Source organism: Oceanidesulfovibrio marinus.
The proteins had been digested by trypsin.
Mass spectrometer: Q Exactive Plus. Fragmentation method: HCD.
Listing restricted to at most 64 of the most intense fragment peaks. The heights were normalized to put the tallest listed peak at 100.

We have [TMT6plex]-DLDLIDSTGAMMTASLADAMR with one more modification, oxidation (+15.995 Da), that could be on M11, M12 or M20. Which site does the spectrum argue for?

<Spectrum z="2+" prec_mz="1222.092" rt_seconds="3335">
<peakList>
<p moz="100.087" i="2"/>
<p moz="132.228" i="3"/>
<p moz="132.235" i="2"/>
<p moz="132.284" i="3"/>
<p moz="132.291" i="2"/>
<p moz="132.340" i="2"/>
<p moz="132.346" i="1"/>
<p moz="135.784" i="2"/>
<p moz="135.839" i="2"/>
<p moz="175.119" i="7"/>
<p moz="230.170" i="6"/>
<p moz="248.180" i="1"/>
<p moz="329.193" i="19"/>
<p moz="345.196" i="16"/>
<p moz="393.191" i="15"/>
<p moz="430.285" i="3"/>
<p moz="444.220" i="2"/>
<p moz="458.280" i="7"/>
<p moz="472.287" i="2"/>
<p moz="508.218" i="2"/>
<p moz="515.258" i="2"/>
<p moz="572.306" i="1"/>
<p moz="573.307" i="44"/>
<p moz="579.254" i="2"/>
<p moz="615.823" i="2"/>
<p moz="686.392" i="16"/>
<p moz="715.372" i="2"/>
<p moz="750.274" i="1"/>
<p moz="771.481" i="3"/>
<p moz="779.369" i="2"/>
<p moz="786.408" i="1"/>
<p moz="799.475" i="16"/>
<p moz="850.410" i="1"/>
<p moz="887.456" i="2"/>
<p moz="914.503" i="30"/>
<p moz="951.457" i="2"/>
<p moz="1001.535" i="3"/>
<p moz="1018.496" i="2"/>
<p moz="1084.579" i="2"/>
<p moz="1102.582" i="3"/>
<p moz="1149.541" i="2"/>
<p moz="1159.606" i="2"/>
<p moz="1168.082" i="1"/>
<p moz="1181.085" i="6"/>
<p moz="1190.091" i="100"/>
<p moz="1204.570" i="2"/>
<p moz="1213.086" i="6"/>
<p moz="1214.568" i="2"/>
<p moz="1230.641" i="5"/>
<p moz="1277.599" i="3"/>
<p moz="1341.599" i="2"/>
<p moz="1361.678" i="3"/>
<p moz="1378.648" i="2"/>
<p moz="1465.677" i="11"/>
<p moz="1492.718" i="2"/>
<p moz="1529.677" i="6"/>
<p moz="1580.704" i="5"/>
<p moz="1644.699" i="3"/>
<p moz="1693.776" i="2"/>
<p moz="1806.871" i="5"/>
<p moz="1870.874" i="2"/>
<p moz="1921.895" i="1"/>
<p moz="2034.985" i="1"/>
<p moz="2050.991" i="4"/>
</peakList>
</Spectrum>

M20 is the site: [TMT6plex]-DLDLIDSTGAMMTASLADAM[Oxidation]R. Checked against y3 at 393.191, b12 at 1492.718 and b18 at 2050.991: M20 fits, no fit for M12. y3 at 393.191, b11 at 1361.678 and b18 at 2050.991: consistent with M20, not with M11.

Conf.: 99%
Assignments: y1 = 175.119, cleaved tag = 230.170, y3-CH4SO = 329.193, b1 = 345.196, y3 = 393.191, a2 = 430.285, y4-CH4SO = 444.220, b2 = 458.280, y4 = 508.218, y5-CH4SO = 515.258, b3 = 573.307, y5 = 579.254, b4 = 686.392, y7-CH4SO = 715.372, a5 = 771.481, y7 = 779.369, y8-CH4SO = 786.408, b5 = 799.475, y8 = 850.410, y9-CH4SO = 887.456, b6 = 914.503, y9 = 951.457, b7 = 1001.535, y10-CH4SO = 1018.496, b8-H2O = 1084.579, b8 = 1102.582, y11-CH4SO = 1149.541, b9 = 1159.606, precursor-CH4SO++ = 1190.091, precursor-H2O++ = 1213.086, b10 = 1230.641, y13-CH4SO = 1277.599, y13 = 1341.599, b11 = 1361.678, y14-CH4SO = 1378.648, y15-CH4SO = 1465.677, b12 = 1492.718, y15 = 1529.677, y16-CH4SO = 1580.704, y16 = 1644.699, y17-CH4SO = 1693.776, y18-CH4SO = 1806.871, y18 = 1870.874, y19-CH4SO = 1921.895, y20-CH4SO = 2034.985, b18 = 2050.991